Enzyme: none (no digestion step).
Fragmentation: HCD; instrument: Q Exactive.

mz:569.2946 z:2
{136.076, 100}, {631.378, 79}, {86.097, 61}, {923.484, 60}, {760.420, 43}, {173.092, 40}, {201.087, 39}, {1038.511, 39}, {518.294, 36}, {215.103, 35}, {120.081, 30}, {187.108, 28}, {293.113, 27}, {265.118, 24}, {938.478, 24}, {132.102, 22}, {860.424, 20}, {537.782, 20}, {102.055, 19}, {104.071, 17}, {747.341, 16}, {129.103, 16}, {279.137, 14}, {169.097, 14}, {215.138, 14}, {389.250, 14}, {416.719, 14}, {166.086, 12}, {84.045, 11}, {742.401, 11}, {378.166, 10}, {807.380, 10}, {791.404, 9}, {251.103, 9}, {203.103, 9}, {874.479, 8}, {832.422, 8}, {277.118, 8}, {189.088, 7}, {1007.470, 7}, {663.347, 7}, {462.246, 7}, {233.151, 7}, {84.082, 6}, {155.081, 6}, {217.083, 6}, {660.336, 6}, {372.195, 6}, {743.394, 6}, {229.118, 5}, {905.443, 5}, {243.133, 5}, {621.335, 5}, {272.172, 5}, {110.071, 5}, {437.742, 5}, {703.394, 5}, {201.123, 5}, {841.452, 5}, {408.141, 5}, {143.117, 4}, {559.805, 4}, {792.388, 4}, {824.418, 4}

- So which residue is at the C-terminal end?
  It is leucine or isoleucine (L/I).

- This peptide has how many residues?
  9 residues.

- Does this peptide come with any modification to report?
  None.

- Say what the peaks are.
  - y1, 132.102
- y2, 233.151
- y3, 389.250
- y4, 518.294
- y5, 631.378
- y6, 760.420
- y7, 923.484
- y7++, 462.246
- y8, 1038.511
- b2, 215.103
- b3, 378.166
- b7, 905.443
- y2-H2O, 215.138
- y6-NH3, 743.394
- a2, 187.108
- internal EL, 243.133
- internal YE-CO, 265.118
- internal YE, 293.113
- internal DYE, 408.141
- imm(E-H2O), 84.045
- imm(L/I), 86.097
- imm(E), 102.055
- imm(Y), 136.076

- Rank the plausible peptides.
  VDYELERTL, probability 0.99

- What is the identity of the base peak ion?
  m/z 136.076, ion imm(Y), the immonium ion of tyrosine.

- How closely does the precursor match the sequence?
  m/z (calc) = 569.2930; error = +2.9 ppm.

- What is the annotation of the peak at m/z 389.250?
  At m/z 389.250: y3, corresponding to the last 3 residues (RTL), charge 1+.

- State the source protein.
  U11/U12 small nuclear ribonucleoprotein 35 kDa protein (SNRNP35, Q16560), residues 124 to 132.